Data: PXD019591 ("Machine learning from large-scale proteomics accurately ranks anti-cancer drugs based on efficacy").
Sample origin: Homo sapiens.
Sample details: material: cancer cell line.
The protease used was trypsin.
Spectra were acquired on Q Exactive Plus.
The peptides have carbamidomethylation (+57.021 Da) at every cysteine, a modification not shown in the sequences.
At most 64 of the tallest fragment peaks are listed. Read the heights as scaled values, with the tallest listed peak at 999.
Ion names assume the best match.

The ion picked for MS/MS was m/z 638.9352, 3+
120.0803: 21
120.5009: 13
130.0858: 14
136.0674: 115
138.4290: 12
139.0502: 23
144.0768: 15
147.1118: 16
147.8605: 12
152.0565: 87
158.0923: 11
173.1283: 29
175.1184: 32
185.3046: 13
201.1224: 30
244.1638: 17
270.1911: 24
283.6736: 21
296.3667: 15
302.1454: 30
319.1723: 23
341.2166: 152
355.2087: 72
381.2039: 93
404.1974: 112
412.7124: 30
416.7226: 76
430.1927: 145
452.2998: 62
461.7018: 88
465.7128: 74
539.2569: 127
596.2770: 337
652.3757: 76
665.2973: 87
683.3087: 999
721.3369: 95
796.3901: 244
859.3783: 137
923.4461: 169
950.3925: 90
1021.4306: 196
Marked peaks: 175.1184 = y(1) +R | 319.1723 = y(3) +GS | 539.2569 = y(5) +GY | 596.2770 = y(6) +G | 683.3087 = y(7) +S | 796.3901 = y(8) +I | 270.1911 = b(2) +RI | 721.3369 = b(7) | 158.0923 = y(1)-NH3 | 302.1454 = y(3)-NH3 | 665.2973 = y(7)-H2O | 452.2998 = b(4)-H3PO4 | 283.6736 = b(6)-H3PO4++ | 950.3925 = b(9)-H3PO4 | 1021.4306 = b(10)-H3PO4 | 173.1283 = int IS-CO | 201.1224 = int IS
Call: RIS(+79.97)IGGGS(+79.97)CAISGGYGSR
Posterior probability: 99%
Modified residues: phosphorylation on S3 and phosphorylation on S8
Elemental formula: C71H121N25O31P2S
Share of listed intensity explained: 60%
Cleavages seen: 8 of 17
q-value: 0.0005
Precursor neutral mass: 1913.784 Da
Residues the ladder does not order: R1-I2, S3-G7, S8-A10, G14-Y15, G16-S17